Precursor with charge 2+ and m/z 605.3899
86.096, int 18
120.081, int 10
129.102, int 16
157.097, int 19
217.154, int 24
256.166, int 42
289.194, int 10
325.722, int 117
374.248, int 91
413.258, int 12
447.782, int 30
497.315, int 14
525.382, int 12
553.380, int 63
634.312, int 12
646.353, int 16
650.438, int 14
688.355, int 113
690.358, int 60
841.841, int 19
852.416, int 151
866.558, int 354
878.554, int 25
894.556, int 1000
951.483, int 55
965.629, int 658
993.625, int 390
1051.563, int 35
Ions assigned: 217.154 -> y2 +VV; 553.380 -> b5; 650.438 -> b6 +P; 325.722 -> b6++; 374.248 -> b7++ +P; 894.556 -> b8 +F; 447.782 -> b8++; 993.625 -> b9 +V; 497.315 -> b9++; 866.558 -> a8; 965.629 -> a9; 86.096 -> imm. L/I; 120.081 -> imm. F
Interpretation: ILRVAPPFVVV 99%
Molecular formula: C60H100N14O12 | Calculated monoisotopic mass: 1208.7645 Da | Cleavages seen: 5 of 10 | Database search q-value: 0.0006 | From protein: Cytochrome b-c1 complex subunit 8 (Uqcrq, Q9CQ69) | Specificity: one end was not made by the enzyme | Stretches of unproven order: I1-A5

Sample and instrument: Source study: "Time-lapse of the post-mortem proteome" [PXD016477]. Source species: Mus musculus. Experimental condition: strain: CBB6F1; material: mandible (dentary); genotype: wild type; treatment: post-mortem at 21 °C; time: 24 h post-mortem. Digestion enzyme: trypsin. What were the spectra measured on? Q Exactive.